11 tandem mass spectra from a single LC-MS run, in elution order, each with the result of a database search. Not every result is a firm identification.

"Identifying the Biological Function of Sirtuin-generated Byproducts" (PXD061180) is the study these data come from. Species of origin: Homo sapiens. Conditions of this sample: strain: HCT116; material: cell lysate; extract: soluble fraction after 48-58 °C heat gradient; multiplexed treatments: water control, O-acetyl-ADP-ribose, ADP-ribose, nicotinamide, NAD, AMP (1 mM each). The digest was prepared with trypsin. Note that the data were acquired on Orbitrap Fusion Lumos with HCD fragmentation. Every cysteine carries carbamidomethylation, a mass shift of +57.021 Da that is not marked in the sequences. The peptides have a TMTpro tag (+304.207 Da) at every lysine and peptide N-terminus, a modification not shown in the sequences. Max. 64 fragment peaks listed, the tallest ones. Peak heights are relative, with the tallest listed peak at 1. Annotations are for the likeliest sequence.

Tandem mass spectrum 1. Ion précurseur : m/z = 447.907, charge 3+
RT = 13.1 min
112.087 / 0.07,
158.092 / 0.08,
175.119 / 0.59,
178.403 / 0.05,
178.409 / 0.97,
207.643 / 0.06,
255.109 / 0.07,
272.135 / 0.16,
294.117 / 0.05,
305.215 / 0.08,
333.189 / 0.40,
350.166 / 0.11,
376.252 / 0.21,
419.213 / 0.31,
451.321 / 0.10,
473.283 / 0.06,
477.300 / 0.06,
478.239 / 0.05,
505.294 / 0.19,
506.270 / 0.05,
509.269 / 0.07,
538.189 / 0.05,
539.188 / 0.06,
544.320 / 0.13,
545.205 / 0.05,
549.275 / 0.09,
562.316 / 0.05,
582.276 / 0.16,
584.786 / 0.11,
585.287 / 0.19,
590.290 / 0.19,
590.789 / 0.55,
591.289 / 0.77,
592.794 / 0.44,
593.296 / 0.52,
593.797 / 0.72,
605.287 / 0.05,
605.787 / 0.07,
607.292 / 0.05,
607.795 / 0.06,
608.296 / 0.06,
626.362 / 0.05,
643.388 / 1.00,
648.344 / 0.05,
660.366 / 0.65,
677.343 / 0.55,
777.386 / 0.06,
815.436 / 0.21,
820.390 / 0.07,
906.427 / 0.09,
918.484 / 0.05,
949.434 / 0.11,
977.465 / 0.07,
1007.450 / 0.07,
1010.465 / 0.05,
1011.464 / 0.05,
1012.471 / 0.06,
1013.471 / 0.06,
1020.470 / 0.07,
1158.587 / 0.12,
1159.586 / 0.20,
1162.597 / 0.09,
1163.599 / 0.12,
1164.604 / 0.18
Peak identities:
| m/z | ion |
|---|---|
| 112.087 | Imm-R-NH3 |
| 158.092 | y1-NH3 |
| 175.119 | y1 |
| 272.135 | y2-NH3 |
| 305.215 | intact tag |
| 376.252 | b1 |
| 419.213 | y8++ |
| 473.283 | y4 |
| 477.300 | a2 |
| 505.294 | b2 |
| 544.320 | y5 |
| 562.316 | b3 |
| 626.362 | y6-NH3 |
| 643.388 | y6 |
| 820.390 | y8-NH3 |
| 949.434 | y9-NH3 |
Top hit: AEGDVAALNR plus a sodium ion in place of a proton (+21.982 Da), site not determined, probability 90%
Neutral mass: 1340.699 Da

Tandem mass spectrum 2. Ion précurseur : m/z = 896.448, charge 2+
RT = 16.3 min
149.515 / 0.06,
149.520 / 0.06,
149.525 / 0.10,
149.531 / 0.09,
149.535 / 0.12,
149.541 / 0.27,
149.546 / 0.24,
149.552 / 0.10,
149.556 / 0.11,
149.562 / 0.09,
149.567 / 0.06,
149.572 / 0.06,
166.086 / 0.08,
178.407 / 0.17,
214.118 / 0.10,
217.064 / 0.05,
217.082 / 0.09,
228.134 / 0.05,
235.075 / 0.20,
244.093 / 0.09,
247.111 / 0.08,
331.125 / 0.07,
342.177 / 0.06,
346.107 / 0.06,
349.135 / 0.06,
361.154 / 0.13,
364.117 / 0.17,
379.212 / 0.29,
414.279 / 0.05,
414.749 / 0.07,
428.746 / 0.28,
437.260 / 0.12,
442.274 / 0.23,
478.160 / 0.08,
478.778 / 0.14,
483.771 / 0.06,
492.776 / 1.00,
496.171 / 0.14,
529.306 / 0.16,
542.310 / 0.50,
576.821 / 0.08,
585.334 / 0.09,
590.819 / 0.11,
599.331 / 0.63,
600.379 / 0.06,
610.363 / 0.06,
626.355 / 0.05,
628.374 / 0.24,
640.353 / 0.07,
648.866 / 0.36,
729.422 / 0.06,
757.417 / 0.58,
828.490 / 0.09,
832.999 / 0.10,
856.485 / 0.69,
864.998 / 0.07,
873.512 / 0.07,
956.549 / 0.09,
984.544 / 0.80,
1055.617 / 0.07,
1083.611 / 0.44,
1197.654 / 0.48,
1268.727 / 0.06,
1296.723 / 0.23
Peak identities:
| m/z | ion |
|---|---|
| 214.118 | int. VN |
| 217.064 | int. M[Oxidation]S-H2O |
| 217.082 | int. SE |
| 228.134 | int. VQ |
| 235.075 | int. M[Oxidation]S |
| 244.093 | y2-H2O |
| 247.111 | int. VM[Oxidation] |
| 331.125 | y3-H2O |
| 342.177 | int. QVN |
| 346.107 | int. M[Oxidation]SE-H2O |
| 349.135 | y3 |
| 361.154 | int. NVM[Oxidation] |
| 364.117 | int. M[Oxidation]SE |
| 414.279 | a1 |
| 442.274 | b1 |
| 478.160 | y4-H2O |
| 483.771 | b6-H2O++ |
| 492.776 | b6++ |
| 496.171 | y4 |
| 529.306 | b2 |
| 542.310 | b7++ |
| 590.819 | b8-NH3++ |
| 599.331 | b8++ |
| 600.379 | a3 |
| 610.363 | b3-H2O |
| 628.374 | b3 |
| 640.353 | b9-NH3++ |
| 648.866 | b9++ |
| 729.422 | a4 |
| 757.417 | b4 |
| 828.490 | a5 |
| 856.485 | b5 |
| 956.549 | a6 |
| 984.544 | b6 |
| 1055.617 | a7 |
| 1083.611 | b7 |
| 1197.654 | b8 |
| 1268.727 | a9 |
| 1296.723 | b9 |
Top hit: HSVEVQVNVM[Oxidation]SEN, probability 99%
Bonds covered: 10 of 12
Neutral mass: 1790.881 Da

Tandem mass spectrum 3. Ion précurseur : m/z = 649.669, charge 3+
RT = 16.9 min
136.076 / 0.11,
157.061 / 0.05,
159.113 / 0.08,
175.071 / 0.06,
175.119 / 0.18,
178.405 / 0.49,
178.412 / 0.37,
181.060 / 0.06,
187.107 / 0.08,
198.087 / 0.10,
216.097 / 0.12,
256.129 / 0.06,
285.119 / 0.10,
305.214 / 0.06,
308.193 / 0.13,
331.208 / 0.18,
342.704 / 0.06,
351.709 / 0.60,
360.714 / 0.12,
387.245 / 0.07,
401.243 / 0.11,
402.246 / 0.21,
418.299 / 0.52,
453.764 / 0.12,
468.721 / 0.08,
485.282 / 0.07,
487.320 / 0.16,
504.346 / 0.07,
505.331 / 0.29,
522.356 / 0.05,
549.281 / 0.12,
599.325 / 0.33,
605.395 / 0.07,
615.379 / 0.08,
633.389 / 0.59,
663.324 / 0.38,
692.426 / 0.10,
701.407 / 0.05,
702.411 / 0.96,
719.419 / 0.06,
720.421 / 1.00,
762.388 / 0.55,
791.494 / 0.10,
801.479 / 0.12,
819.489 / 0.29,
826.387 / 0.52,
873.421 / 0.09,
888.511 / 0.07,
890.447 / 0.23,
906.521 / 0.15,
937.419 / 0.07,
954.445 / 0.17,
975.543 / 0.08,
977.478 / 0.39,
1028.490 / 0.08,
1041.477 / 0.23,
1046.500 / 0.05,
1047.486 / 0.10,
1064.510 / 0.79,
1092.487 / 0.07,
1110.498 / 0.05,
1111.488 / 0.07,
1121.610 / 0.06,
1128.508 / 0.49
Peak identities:
| m/z | ion |
|---|---|
| 136.076 | Imm-Y |
| 157.061 | int. SS-H2O |
| 159.113 | int. SV-CO |
| 175.071 | int. SS |
| 175.119 | y1 |
| 187.107 | int. SV |
| 198.087 | int. SQ-H2O |
| 216.097 | int. SQ |
| 305.214 | intact tag |
| 331.208 | y3 |
| 402.246 | y4 |
| 418.299 | b1 |
| 485.282 | y5-CH4SO |
| 487.320 | b2-H2O |
| 505.331 | b2 |
| 549.281 | y5 |
| 599.325 | y6-CH4SO |
| 605.395 | a3 |
| 615.379 | b3-H2O |
| 633.389 | b3 |
| 663.324 | y6 |
| 692.426 | a4 |
| 702.411 | b4-H2O |
| 720.421 | b4 |
| 762.388 | y7-CH4SO |
| 791.494 | a5 |
| 801.479 | b5-H2O |
| 819.489 | b5 |
| 826.387 | y7 |
| 888.511 | b6-H2O |
| 890.447 | y8-CH4SO |
| 906.521 | b6 |
| 937.419 | y8-NH3 |
| 954.445 | y8 |
| 975.543 | b7-H2O |
| 977.478 | y9-CH4SO |
| 1041.477 | y9 |
| 1064.510 | y10-CH4SO |
| 1110.498 | y10-H2O |
| 1111.488 | y10-NH3 |
| 1121.610 | b8 |
| 1128.508 | y10 |
Top hit: LSQSVSSQYNM[Oxidation]AGVR, probability 99%
Bonds covered: 13 of 14
Neutral mass: 1945.985 Da

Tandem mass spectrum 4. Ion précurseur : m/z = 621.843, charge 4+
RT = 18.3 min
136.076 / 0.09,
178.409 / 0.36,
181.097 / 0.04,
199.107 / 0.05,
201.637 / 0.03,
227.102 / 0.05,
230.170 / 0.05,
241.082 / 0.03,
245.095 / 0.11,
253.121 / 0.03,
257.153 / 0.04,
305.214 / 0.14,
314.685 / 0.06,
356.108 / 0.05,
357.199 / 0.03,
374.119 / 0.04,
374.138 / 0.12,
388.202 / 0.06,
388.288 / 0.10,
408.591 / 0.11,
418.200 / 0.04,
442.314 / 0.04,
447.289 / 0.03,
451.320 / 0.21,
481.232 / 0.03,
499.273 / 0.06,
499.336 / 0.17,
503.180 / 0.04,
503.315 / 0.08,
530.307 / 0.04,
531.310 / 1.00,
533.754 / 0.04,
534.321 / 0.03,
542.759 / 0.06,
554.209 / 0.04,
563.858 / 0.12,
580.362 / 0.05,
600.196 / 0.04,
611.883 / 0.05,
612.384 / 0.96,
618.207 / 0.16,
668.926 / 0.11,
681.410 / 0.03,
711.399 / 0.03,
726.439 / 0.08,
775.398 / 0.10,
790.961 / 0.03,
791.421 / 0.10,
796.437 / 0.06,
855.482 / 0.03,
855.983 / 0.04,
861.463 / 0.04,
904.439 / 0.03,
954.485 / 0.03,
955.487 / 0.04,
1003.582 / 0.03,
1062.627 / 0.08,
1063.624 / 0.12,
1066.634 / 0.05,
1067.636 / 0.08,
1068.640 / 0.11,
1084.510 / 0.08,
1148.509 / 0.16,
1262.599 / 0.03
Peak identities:
| m/z | ion |
|---|---|
| 199.107 | int. EP-CO |
| 227.102 | int. EP |
| 245.095 | int. PM[Oxidation] |
| 305.214 | intact tag |
| 356.108 | int. EED-H2O |
| 374.119 | int. EED |
| 374.138 | int. EPM[Oxidation] |
| 408.591 | y5+++ |
| 442.314 | y2++ |
| 451.320 | y1 |
| 499.336 | y3++ |
| 503.180 | int. EPM[Oxidation]E |
| 503.315 | a2 |
| 531.310 | b2 |
| 563.858 | y4++ |
| 612.384 | y5++ |
| 618.207 | int. PM[Oxidation]EED |
| 668.926 | y6++ |
| 711.399 | b4-CH4SO |
| 726.439 | y7++ |
| 775.398 | b4 |
| 790.961 | y8++ |
| 855.482 | y9++ |
| 855.983 | y9++ isotope |
| 904.439 | b5 |
| 1084.510 | b7-CH4SO |
| 1148.509 | b7 |
Top hit: PEPM[Oxidation]EEDLPENKK, probability 99%
Bonds covered: 10 of 12
Neutral mass: 2483.343 Da

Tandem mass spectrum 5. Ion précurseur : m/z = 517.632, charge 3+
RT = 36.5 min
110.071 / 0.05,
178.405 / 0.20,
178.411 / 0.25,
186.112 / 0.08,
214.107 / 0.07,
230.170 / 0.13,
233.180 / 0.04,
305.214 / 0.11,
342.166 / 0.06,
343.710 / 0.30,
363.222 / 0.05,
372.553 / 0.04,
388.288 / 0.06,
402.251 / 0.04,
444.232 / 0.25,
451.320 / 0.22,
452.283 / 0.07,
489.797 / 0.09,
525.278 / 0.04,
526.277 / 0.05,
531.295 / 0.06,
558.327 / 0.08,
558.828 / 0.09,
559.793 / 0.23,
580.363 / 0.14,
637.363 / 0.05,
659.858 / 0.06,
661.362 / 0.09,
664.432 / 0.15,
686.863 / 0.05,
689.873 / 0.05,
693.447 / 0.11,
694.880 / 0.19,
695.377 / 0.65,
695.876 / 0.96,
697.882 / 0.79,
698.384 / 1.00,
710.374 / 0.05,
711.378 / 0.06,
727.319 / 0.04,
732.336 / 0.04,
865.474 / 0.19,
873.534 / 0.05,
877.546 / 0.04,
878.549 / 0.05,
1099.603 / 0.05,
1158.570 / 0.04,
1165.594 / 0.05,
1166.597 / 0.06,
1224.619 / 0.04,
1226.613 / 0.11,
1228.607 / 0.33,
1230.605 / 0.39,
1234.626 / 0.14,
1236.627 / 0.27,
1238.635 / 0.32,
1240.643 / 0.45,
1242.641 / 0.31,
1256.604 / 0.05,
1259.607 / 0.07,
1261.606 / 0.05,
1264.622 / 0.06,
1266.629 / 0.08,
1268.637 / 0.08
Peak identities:
| m/z | ion |
|---|---|
| 305.214 | intact tag |
| 451.320 | y1 |
| 452.283 | b1 |
| 637.363 | b4 |
| 664.432 | y4 |
| 1099.603 | y9 |
Top hit: FGGALDAAAK, carrying a sodium ion in place of a proton (+21.982 Da) at an undetermined site, probability 40%
Neutral mass: 1549.874 Da

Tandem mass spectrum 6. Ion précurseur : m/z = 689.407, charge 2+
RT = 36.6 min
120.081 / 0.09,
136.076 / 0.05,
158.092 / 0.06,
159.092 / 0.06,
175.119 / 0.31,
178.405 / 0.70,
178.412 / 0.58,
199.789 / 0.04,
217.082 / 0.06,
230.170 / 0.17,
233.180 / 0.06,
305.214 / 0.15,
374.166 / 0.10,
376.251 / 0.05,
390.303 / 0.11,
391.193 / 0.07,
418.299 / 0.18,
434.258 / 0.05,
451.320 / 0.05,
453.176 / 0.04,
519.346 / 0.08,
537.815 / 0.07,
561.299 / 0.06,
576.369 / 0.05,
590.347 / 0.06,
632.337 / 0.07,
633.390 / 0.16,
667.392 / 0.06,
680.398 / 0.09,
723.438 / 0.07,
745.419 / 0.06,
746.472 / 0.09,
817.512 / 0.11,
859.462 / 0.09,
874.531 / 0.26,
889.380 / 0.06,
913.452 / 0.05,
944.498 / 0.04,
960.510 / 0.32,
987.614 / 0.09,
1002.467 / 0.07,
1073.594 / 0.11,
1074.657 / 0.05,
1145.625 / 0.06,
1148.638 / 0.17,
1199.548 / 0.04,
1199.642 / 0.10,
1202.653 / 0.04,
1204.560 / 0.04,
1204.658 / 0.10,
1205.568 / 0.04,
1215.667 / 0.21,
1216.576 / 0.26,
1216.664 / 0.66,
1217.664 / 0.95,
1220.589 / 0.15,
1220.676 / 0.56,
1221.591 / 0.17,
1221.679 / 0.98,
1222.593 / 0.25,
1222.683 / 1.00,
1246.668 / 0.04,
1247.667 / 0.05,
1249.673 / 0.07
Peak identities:
| m/z | ion |
|---|---|
| 158.092 | y1-NH3 |
| 175.119 | y1 |
| 305.214 | intact tag |
| 374.166 | y3-NH3 |
| 390.303 | a1 |
| 391.193 | y3 |
| 418.299 | b1 |
| 519.346 | b2 |
| 561.299 | y5 |
| 632.337 | y6 |
| 633.390 | b3 |
| 680.398 | parent-H2O++ |
| 745.419 | y7 |
| 746.472 | b4 |
| 817.512 | b5 |
| 859.462 | y8 |
| 874.531 | b6 |
| 960.510 | y9 |
| 987.614 | b7 |
| 1074.657 | b8 |
Top hit: LTNLAGISER, probability 99%
Bonds covered: 9 of 9
Neutral mass: 1376.799 Da

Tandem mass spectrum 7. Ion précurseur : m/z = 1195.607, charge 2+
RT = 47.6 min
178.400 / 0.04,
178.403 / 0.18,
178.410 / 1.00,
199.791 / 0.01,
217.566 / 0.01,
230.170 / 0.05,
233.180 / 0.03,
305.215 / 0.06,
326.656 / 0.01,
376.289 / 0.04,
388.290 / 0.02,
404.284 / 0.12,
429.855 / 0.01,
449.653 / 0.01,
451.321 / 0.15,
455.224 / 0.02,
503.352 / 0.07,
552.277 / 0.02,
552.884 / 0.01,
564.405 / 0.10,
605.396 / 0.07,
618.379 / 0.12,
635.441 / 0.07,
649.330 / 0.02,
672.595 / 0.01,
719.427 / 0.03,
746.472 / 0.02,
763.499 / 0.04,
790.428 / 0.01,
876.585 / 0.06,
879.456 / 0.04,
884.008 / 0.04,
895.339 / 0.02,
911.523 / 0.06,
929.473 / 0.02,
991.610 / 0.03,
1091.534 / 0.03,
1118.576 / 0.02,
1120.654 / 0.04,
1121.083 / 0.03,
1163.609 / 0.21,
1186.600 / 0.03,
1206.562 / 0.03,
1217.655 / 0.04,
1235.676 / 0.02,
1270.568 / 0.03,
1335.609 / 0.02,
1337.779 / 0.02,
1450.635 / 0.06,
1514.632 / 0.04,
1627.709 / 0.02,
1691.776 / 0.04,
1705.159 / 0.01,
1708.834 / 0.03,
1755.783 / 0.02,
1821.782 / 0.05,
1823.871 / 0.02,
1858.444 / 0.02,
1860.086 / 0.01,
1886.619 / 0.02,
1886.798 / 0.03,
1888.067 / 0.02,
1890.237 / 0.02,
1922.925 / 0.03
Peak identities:
| m/z | ion |
|---|---|
| 305.215 | intact tag |
| 376.289 | a1 |
| 404.284 | b1 |
| 451.321 | y1 |
| 503.352 | b2 |
| 564.405 | y2 |
| 618.379 | b3 |
| 635.441 | y3 |
| 719.427 | b4 |
| 746.472 | y4-NH3 |
| 763.499 | y4 |
| 876.585 | y5 |
| 879.456 | b5 |
| 991.610 | y6 |
| 1091.534 | b7-CH4SO |
| 1120.654 | y7 |
| 1163.609 | parent-CH4SO++ |
| 1186.600 | parent-H2O++ |
| 1206.562 | b8-CH4SO |
| 1235.676 | y8 |
| 1270.568 | b8 |
| 1335.609 | b9-CH4SO |
| 1450.635 | b10-CH4SO |
| 1514.632 | b10 |
| 1627.709 | b11 |
| 1691.776 | b12-CH4SO |
| 1708.834 | y12-CH4SO |
| 1755.783 | b12 |
| 1823.871 | y13-CH4SO |
| 1922.925 | y14-CH4SO |
Top hit: VVDTCM[Oxidation]EDEDLQALK, probability 99%
Bonds covered: 13 of 14
Neutral mass: 2389.199 Da

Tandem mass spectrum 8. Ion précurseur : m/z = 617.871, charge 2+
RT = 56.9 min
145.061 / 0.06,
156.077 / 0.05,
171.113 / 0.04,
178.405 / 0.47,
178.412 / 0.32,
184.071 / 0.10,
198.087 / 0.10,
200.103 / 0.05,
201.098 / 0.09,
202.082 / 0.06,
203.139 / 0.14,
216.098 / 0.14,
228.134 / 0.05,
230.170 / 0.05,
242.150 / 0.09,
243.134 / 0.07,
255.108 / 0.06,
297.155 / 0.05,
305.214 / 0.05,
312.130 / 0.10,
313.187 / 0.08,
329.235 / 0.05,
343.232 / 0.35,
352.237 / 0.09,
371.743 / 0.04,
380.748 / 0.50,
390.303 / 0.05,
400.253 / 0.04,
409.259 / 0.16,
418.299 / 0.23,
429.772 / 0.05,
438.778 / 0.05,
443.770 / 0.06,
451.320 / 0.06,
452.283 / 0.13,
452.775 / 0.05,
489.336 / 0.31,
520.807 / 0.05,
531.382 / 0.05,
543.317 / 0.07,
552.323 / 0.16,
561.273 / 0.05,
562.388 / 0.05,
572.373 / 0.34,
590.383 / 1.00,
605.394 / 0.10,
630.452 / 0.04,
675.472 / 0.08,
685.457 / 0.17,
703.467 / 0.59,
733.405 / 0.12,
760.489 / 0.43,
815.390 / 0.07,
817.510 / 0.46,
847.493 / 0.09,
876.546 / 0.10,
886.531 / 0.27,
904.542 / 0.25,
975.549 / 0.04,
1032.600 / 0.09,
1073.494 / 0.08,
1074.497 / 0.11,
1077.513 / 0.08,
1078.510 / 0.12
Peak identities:
| m/z | ion |
|---|---|
| 145.061 | int. GS |
| 171.113 | int. LG |
| 184.071 | int. GGS-H2O |
| 198.087 | int. SQ-H2O |
| 200.103 | int. QA |
| 202.082 | int. GGS |
| 203.139 | y2 |
| 216.098 | int. SQ |
| 228.134 | int. LGG |
| 305.214 | intact tag |
| 313.187 | y3-H2O |
| 390.303 | a1 |
| 418.299 | b1 |
| 489.336 | b2 |
| 562.388 | a3 |
| 572.373 | b3-H2O |
| 590.383 | b3 |
| 675.472 | a4 |
| 685.457 | b4-H2O |
| 703.467 | b4 |
| 760.489 | b5 |
| 817.510 | b6 |
| 876.546 | a7 |
| 886.531 | b7-H2O |
| 904.542 | b7 |
| 1032.600 | b8 |
Top hit: LATLGGSQAL, probability 99%
Bonds covered: 8 of 9
Neutral mass: 1233.727 Da

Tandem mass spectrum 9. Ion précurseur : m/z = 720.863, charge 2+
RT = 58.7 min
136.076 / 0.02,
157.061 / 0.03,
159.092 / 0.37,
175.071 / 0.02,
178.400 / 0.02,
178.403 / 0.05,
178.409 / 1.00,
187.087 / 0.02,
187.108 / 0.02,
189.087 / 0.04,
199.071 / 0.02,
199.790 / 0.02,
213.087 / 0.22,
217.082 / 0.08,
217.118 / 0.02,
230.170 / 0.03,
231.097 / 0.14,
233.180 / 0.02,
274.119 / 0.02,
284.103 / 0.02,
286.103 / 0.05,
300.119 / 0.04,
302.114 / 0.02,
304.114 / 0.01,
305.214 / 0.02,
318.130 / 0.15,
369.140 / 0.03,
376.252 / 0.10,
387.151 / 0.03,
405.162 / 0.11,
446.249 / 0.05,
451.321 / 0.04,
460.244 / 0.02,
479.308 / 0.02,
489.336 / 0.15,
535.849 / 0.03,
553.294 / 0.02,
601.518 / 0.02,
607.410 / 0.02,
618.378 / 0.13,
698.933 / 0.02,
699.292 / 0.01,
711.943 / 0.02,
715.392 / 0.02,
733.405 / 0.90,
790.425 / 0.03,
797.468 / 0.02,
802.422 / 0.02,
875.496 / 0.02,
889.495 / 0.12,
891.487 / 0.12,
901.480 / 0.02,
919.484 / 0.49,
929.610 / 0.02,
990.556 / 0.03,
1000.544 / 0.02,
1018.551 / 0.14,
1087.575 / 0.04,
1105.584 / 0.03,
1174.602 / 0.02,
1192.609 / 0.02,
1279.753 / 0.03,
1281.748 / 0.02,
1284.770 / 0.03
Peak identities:
| m/z | ion |
|---|---|
| 157.061 | int. SS-H2O |
| 159.092 | Imm-W |
| 175.071 | int. SS |
| 187.108 | int. VS |
| 189.087 | int. SE-CO |
| 199.071 | int. SE-H2O |
| 217.082 | int. SE |
| 231.097 | y2-H2O |
| 274.119 | int. DW-CO |
| 286.103 | int. SSE-H2O |
| 302.114 | int. DW |
| 304.114 | int. SSE |
| 305.214 | intact tag |
| 318.130 | y3-H2O |
| 376.252 | b1 |
| 405.162 | y4-H2O |
| 489.336 | b2 |
| 618.378 | b3 |
| 715.392 | b4-H2O |
| 733.405 | b4 |
| 891.487 | a5 |
| 901.480 | b5-H2O |
| 919.484 | b5 |
| 990.556 | a6 |
| 1000.544 | b6-H2O |
| 1018.551 | b6 |
| 1087.575 | b7-H2O |
| 1105.584 | b7 |
| 1174.602 | b8-H2O |
| 1192.609 | b8 |
Top hit: ALEDWVSSET, probability 99%
Bonds covered: 8 of 9
Neutral mass: 1439.711 Da

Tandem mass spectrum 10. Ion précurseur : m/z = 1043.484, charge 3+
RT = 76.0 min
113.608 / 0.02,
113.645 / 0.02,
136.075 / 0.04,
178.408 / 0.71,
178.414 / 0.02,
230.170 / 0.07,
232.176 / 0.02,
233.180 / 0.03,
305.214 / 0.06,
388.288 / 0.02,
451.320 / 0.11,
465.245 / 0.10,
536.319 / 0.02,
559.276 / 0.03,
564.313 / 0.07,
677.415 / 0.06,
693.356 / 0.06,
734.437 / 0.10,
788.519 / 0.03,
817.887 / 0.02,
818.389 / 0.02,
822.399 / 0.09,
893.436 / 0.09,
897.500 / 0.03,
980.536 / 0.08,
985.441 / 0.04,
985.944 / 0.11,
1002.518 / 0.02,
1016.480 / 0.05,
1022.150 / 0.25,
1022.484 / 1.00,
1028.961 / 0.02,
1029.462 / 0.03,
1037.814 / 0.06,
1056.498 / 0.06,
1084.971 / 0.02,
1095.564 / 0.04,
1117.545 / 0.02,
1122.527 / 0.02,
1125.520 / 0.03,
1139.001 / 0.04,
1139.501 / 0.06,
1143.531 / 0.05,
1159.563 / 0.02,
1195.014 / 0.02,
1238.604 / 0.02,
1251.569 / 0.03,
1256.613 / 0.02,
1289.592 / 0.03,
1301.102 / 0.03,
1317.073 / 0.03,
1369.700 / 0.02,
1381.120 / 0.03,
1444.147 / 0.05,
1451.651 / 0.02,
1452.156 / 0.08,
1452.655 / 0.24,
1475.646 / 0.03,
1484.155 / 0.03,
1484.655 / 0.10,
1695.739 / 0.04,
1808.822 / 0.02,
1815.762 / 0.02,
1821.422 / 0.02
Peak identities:
| m/z | ion |
|---|---|
| 136.075 | Imm-Y |
| 305.214 | intact tag |
| 451.320 | y1 |
| 465.245 | b1 |
| 536.319 | a2 |
| 564.313 | b2 |
| 677.415 | y3 |
| 693.356 | b3 |
| 734.437 | y4 |
| 822.399 | b4 |
| 893.436 | b5 |
| 897.500 | y5 |
| 980.536 | y6-CH4SO |
| 1022.150 | parent-CH4SO+++ |
| 1037.814 | parent-NH3+++ |
| 1056.498 | b6 |
| 1095.564 | y7-CH4SO |
| 1125.520 | b7-H2O |
| 1143.531 | b7 |
| 1159.563 | y7 |
| 1238.604 | b8-H2O |
| 1256.613 | b8 |
| 1289.592 | y9-CH4SO |
| 1369.700 | b9 |
| 1452.655 | y10-CH4SO |
| 1695.739 | y12-CH4SO |
| 1808.822 | y13-CH4SO |
Top hit: CVEEAYSLLNEYGDDM[Oxidation]YGPEK + a sodium ion in place of a proton (+21.982 Da) (site open), probability 90%
Neutral mass: 3127.430 Da

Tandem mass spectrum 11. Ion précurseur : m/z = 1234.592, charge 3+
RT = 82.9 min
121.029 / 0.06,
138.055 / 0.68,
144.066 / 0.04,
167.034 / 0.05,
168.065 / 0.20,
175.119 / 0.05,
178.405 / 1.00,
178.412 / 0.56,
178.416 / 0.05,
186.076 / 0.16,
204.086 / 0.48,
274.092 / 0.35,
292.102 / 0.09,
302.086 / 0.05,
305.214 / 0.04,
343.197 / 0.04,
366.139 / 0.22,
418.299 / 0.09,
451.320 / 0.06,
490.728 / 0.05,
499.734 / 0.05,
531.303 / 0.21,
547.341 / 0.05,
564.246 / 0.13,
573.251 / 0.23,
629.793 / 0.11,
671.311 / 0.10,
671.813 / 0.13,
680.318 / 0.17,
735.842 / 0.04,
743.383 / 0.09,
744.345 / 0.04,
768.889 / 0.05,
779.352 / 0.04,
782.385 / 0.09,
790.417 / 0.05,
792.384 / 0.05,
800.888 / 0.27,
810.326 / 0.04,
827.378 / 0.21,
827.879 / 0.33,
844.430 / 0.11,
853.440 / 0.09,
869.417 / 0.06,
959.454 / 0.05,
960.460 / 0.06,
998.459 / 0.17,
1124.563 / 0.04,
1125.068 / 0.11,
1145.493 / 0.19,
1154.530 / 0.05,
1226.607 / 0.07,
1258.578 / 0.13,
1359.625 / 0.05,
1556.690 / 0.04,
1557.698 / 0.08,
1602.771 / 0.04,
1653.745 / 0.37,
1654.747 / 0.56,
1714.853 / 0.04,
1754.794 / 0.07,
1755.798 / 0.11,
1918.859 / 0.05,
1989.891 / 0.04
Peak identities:
| m/z | ion |
|---|---|
| 175.119 | y1 |
| 305.214 | intact tag |
| 343.197 | int. ITQ |
| 531.303 | y4 |
| 743.383 | y6 |
| 782.385 | b5 |
| 827.378 | y14++ |
| 827.879 | y14++ isotope |
| 844.430 | y7 |
| 869.417 | b6 |
| 959.454 | y8 |
| 960.460 | y8 isotope |
| 998.459 | b7 |
| 1145.493 | b8 |
| 1258.578 | b9 |
| 1359.625 | b10 |
| 1556.690 | y13 |
| 1653.745 | y14 |
| 1654.747 | y14 isotope |
| 1754.794 | y15 |
| 1755.798 | y15 isotope |
Top hit: STSSDSEM[Oxidation]ITQLLAYTPPQEQDDTPDWVAR, probability 90%
Bonds covered: 14 of 29
Neutral mass: 3700.754 Da